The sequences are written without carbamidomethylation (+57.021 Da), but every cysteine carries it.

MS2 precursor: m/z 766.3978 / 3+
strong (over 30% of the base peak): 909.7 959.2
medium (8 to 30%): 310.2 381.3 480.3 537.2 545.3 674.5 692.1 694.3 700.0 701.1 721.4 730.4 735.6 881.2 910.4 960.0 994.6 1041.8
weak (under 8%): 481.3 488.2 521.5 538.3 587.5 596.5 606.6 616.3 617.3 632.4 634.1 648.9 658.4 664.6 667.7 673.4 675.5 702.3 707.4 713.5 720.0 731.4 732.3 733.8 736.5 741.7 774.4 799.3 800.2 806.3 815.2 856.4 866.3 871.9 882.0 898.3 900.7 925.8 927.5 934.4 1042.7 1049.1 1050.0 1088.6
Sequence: [Formyl]-IPAAVGYQPTLAEDLGQLQER (prob. 90%)
Calculated mass: 2296.1699 Da
Matched intensity: 45%
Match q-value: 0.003
Protein match: ATP synthase subunit beta (TCDM_08090, V5B8F9)
Organism: Trypanosoma cruzi
Neutral mass: 2296.172 Da
Order not fixed by the main ion series: I1-A3, Y7-Q8, P9-L15, L18-R21
Identified fragments: y4 = 545.3 | y5 = 673.4 | y6 = 730.4 | y13++ = 735.6 | y15++ = 881.2 | y16++ = 909.7 | y17++ = 959.2 | y18++ = 994.6 | b3 = 310.2 | b4 = 381.3 | b5 = 480.3 | b6 = 537.2 | y6 iso1 = 731.4

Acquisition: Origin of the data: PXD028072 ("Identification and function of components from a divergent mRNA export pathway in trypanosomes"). The material is from Trypanosoma cruzi Dm28c. Conditions of this sample: strain: Dm28c; genotype: wild type. Proteins were digested with trypsin. Source instrument: LTQ Orbitrap XL ETD. Fragment masses are of low resolution, good to about 0.5 m/z.